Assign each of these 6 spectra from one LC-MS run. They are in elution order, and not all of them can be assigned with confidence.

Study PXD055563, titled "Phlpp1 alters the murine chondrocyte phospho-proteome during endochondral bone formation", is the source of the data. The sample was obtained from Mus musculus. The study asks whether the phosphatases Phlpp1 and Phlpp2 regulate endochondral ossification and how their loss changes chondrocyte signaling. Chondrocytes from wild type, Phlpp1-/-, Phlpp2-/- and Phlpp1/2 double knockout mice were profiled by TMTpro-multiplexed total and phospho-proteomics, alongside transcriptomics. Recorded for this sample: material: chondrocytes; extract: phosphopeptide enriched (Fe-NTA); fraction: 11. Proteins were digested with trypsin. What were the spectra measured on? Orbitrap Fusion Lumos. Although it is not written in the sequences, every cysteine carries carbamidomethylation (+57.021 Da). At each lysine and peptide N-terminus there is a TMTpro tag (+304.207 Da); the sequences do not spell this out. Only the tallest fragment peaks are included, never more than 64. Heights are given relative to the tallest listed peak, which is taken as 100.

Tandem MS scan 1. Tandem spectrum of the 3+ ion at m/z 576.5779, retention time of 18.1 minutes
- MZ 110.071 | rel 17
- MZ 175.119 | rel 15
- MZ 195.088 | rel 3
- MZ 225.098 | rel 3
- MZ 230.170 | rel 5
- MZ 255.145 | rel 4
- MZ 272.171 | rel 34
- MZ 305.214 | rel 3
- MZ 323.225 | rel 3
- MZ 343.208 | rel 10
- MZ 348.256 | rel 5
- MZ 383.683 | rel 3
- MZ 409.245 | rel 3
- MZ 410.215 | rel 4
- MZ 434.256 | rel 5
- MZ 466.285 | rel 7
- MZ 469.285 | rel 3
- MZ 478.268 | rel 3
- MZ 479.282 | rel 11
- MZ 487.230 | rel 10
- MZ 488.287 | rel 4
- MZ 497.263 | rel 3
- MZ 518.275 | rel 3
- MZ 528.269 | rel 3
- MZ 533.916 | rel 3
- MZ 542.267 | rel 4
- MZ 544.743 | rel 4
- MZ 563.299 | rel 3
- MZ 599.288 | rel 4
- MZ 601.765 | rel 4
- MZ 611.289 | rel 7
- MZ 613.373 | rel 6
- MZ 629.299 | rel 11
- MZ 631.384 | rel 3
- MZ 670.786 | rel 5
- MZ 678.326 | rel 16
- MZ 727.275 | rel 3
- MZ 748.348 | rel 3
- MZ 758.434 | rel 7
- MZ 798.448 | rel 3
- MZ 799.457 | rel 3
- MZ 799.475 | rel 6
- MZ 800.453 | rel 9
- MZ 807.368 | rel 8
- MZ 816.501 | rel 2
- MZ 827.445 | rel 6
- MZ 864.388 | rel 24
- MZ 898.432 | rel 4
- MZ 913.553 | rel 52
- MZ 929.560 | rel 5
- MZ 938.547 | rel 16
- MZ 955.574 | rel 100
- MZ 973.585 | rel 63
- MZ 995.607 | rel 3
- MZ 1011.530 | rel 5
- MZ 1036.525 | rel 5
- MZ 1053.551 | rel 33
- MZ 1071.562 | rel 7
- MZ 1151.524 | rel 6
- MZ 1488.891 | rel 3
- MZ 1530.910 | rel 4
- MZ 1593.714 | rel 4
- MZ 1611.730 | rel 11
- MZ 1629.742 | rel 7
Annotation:
110.071  immonium H
175.119  y1
255.145  y2-NH3
272.171  y2
305.214  whole tag
383.683  y7-H3PO4^2
434.256  b1
542.267  y5-H3PO4
544.743  b7^2
563.299  b2
601.765  b8^2
629.299  y6-H3PO4
678.326  b3
727.275  y6
807.368  b4
864.388  b5
Matches:
- EEDEGHSNSS(ph)PR (confidence 0.85)
- EEDEGHSNS(ph)SPR (confidence 0.10)
Elemental formula: C59[13C]7H104N19[15N]2O31P | Theoretical neutral mass: 1726.7120 Da | Residues whose order the peaks leave open: S9-S10

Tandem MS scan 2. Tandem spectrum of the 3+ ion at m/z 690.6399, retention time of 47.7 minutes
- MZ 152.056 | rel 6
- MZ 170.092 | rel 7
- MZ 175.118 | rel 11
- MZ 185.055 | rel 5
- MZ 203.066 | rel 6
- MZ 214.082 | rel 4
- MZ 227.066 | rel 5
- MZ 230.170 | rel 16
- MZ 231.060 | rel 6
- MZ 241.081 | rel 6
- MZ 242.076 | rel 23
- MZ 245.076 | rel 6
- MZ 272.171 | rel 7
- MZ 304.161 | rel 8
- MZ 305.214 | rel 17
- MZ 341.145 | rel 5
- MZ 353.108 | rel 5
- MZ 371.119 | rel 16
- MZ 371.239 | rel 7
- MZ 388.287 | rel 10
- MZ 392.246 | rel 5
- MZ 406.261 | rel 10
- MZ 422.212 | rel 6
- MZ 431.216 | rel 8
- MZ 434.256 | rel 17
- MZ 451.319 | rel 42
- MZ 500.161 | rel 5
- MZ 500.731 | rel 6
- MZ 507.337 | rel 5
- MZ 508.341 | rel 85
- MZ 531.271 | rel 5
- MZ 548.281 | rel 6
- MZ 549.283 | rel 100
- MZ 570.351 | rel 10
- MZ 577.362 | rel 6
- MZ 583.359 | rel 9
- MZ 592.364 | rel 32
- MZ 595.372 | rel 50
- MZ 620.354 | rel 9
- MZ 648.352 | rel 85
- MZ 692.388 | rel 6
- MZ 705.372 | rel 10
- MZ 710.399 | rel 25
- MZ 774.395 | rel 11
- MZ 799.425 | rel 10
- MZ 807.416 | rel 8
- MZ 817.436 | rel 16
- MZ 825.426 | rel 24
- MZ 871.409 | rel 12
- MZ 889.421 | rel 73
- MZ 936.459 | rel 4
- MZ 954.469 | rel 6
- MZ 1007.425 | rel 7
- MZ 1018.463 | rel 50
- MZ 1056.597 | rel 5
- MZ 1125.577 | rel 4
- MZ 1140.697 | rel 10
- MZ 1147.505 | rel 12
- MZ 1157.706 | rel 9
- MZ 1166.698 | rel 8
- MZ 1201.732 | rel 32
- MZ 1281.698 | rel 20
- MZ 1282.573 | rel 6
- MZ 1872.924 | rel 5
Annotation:
185.055  DS-H2O internal
203.066  DS internal
227.066  DE-H2O internal
231.060  DD internal
245.076  DE internal
305.214  whole tag
406.261  a1
434.256  b1
451.319  y1
508.341  y2
531.271  b2-H2O
549.283  b2
577.362  y3-H2O
595.372  y3
620.354  a3
648.352  b3
692.388  y4-H2O
705.372  b4
710.399  y4
774.395  b5-H3PO4
807.416  y5-H2O
825.426  y5
889.421  b6-H3PO4
936.459  y6-H2O
954.469  y6
1018.463  b7-H3PO4
1147.505  b8-H3PO4
Matches:
- EDVGS(ph)DEEDDSGK (confidence 0.99)
Elemental formula: C68[13C]14H131N16[15N]4O39P | Theoretical neutral mass: 2068.8971 Da | Residues whose order the peaks leave open: S5-E7

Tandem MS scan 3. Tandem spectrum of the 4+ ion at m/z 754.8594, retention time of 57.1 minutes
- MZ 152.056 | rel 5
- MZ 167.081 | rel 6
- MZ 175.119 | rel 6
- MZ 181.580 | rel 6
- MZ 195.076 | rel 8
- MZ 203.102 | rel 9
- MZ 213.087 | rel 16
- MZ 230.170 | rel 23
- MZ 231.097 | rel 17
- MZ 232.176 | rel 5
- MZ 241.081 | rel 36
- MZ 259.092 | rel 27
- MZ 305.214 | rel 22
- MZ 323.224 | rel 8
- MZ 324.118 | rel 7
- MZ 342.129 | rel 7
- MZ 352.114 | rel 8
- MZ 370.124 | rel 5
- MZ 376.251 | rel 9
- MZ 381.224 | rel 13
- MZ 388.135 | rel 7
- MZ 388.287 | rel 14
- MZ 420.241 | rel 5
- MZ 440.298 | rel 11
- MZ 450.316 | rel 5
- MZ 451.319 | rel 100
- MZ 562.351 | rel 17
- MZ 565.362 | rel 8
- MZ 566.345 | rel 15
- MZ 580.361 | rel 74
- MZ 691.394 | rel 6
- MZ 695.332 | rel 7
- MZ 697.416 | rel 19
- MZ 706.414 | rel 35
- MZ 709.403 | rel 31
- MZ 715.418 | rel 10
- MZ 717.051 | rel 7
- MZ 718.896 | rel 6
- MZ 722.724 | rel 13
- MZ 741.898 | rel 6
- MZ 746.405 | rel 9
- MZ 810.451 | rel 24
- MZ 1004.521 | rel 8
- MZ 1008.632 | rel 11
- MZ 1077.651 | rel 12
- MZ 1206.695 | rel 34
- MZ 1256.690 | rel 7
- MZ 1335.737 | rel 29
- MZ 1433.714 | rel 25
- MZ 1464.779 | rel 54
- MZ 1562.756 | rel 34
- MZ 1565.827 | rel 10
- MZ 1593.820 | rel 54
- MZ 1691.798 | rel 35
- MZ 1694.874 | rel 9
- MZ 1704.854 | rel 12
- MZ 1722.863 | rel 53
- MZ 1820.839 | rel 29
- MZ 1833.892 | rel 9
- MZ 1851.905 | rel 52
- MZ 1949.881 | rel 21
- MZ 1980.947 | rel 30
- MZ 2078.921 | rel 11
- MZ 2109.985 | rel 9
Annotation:
305.214  whole tag
451.319  y1
562.351  y2-H2O
580.361  y2
691.394  b4
709.403  y3
Matches:
- LDSAMETSM(ox)MSVQEN(deam)MLSEEK via the M+1 peak (confidence 0.45)
- LDSAMETSM(ox)MSVQ(deam)ENMLSEEK via the M+1 peak (confidence 0.10)

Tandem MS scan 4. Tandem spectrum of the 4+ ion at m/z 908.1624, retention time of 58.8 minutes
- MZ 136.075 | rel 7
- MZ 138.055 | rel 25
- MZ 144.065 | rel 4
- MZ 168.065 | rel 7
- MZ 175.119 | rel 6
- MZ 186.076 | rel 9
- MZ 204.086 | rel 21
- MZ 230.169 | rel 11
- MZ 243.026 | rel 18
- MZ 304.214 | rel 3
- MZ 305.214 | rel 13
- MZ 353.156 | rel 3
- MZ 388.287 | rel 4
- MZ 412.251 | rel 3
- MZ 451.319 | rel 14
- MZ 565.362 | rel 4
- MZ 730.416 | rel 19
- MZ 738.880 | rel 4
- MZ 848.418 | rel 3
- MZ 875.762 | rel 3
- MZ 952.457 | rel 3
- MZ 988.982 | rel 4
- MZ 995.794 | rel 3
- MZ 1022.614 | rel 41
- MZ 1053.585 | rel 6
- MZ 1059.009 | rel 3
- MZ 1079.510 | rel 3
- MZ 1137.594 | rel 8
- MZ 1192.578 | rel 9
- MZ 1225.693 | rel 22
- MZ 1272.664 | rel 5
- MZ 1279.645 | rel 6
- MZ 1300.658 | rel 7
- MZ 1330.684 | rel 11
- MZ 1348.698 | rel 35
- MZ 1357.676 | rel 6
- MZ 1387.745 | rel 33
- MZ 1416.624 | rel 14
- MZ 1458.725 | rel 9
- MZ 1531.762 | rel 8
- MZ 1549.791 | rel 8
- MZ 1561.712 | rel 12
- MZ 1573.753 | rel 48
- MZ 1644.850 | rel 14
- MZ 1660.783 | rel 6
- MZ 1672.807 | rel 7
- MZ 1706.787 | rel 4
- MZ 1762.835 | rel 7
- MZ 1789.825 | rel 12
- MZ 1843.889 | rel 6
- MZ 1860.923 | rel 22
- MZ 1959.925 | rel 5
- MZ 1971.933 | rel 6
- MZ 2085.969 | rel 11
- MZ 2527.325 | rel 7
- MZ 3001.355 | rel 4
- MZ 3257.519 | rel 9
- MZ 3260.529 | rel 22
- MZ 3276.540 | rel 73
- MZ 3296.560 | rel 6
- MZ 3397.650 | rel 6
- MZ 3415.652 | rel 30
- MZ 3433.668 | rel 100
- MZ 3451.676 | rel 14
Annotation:
136.075  immonium Y
304.214  y2^2
305.214  whole tag
412.251  y4^2
451.319  y1
1053.585  y6
1137.594  b8
1272.664  a9
1300.658  b9
1348.698  y9-H2O
1357.676  b10
1458.725  b11
1573.753  b12
Matches:
- RGPNYTSGYGTN(deam)S(ph)ELS(ph)NPSETESERK (confidence 0.70)
- RGPNYTSGYGTNS(ph)ELSNPS(ph)ETESERK via the M+1 peak (confidence 0.10)

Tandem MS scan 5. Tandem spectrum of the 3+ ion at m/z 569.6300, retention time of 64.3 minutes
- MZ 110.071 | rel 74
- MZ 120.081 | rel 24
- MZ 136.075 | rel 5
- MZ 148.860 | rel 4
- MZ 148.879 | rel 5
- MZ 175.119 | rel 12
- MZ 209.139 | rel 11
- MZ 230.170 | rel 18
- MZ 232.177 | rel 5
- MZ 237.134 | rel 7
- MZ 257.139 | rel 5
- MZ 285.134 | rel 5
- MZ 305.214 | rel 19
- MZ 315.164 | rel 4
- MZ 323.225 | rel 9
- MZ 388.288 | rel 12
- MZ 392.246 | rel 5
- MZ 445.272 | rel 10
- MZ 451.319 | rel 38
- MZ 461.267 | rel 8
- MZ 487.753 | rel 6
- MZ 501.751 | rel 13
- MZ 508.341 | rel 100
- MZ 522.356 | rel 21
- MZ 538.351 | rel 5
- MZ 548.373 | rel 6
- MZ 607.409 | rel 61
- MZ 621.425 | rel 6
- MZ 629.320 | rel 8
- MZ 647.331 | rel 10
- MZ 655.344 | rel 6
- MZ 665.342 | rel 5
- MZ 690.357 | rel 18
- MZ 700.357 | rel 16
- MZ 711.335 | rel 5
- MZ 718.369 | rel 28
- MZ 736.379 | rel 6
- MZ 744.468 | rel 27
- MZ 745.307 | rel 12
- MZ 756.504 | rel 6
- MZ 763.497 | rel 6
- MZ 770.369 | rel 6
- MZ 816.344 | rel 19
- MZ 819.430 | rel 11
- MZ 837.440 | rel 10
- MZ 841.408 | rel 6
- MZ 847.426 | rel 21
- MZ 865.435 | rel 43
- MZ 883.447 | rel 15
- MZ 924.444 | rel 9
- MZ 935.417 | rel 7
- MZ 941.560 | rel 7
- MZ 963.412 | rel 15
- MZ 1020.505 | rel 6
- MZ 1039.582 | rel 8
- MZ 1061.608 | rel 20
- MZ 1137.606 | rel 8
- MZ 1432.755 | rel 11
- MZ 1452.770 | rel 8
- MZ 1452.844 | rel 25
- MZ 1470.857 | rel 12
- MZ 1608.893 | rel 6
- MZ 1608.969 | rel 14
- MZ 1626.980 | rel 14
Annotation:
110.071  immonium H
120.081  immonium F
209.139  HV-CO internal
237.134  HV internal
257.139  FH-CO internal
285.134  FH internal
305.214  whole tag
392.246  b1
451.319  y1
461.267  b2-H3PO4
501.751  b7-H3PO4^2
508.341  y2
607.409  y3
647.331  b4-H3PO4
718.369  b5-H3PO4
744.468  y4
745.307  b4
816.344  b5
865.435  b6-H3PO4
935.417  a6
963.412  b6
Matches:
- SS(ph)GEAFHVGK (confidence 0.95)
Elemental formula: C60[13C]14H118N15[15N]4O24P | Theoretical neutral mass: 1705.8686 Da | Residues whose order the peaks leave open: S2-E4

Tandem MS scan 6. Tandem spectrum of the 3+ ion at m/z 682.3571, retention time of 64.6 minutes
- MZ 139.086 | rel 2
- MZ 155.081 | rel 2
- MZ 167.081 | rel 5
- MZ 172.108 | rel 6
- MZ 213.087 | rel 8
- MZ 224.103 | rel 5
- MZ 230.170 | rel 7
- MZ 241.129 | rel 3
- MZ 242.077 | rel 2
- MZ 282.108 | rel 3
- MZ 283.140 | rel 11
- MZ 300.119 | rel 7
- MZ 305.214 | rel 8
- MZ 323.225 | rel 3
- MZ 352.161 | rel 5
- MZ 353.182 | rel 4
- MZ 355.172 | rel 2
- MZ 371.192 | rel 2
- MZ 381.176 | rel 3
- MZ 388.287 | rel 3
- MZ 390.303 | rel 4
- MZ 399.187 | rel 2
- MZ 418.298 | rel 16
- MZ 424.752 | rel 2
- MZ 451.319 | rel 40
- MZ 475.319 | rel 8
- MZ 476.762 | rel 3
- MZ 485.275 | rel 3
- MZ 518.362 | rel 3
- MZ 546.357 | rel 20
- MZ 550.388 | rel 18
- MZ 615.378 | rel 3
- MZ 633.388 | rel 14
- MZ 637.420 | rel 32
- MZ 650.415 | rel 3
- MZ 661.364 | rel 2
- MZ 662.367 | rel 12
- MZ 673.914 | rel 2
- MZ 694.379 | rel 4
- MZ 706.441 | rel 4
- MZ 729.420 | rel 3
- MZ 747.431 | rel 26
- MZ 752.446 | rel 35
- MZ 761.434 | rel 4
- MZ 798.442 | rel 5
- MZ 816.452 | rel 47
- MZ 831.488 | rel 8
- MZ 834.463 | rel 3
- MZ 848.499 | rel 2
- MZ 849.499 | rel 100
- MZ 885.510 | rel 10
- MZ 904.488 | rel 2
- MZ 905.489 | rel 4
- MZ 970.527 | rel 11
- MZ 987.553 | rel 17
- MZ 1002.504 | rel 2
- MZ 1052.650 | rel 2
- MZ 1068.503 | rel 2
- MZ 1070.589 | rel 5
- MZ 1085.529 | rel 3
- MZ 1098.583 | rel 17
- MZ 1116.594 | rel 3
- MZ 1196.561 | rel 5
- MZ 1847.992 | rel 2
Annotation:
155.081  PG internal
283.140  PGQ internal
305.214  whole tag
390.303  a1
418.298  b1
451.319  y1
475.319  b2
518.362  a3
546.357  b3
550.388  y2
615.378  b4-H2O
633.388  b4
637.420  y3
729.420  b5-H2O
747.431  b5
816.452  b6-H3PO4
831.488  y5-NH3
970.527  b8-H3PO4
1068.503  b8
1098.583  b9-H3PO4
1196.561  b9
Matches:
- LGASNS(ph)PGQPNSVK via the M+1 peak (confidence 0.90)
Elemental formula: C72[13C]14H145N20[15N]4O30P | Theoretical neutral mass: 2043.0647 Da | Residues whose order the peaks leave open: S6-G8, P10-N11